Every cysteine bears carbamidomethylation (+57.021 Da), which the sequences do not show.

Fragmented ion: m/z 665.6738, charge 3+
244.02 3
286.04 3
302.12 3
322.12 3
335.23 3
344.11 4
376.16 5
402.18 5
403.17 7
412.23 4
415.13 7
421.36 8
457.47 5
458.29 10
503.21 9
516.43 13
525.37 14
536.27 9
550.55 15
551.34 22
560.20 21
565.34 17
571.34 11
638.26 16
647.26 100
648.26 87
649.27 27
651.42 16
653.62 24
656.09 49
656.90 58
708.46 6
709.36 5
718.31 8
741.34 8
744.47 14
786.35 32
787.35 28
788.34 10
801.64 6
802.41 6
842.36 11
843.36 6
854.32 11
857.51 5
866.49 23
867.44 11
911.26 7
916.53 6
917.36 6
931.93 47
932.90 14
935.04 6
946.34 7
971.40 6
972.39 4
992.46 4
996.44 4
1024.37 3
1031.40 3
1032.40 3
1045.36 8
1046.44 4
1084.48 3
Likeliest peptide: K(+4)MEDSVGCLETAEEVK(+4)R(+6)
Certainty: 98%
Alternatives: n/a
Molecular formula: C74[13C]6H129[2H]8N23O31S2 | Cleavages seen: 8 of 16 | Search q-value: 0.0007 | Organism: Homo sapiens | Residues the ladder does not order: E3-D4, S5-V6, G7-C8, E10-T11, A12-E14, V15-R17
Marked peaks: y3 at 412.23 | y11++ at 651.42 | y6 at 741.34 | y13++ at 744.47 | y7 or b15++ at 842.36 | y15++ at 866.49 | b8 at 911.26 | y16++ at 931.93 | y8 at 971.40 | b9 at 1024.37 | y9 at 1084.48

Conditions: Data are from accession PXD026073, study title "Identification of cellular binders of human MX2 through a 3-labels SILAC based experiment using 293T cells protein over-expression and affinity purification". Sample source (organism): Homo sapiens. SILAC-labelled 293T cells transfected with tagged constructs; streptavidin affinity purification; pooled samples on SDS-PAGE, in-gel trypsin digestion; nanoLC C18 reversed phase, Orbitrap Velos Pro, data-dependent Top20 CID. Proteins were subjected to digestion with trypsin. Instrument = LTQ Orbitrap Velos. Expect fragment mass errors of up to 0.5 m/z.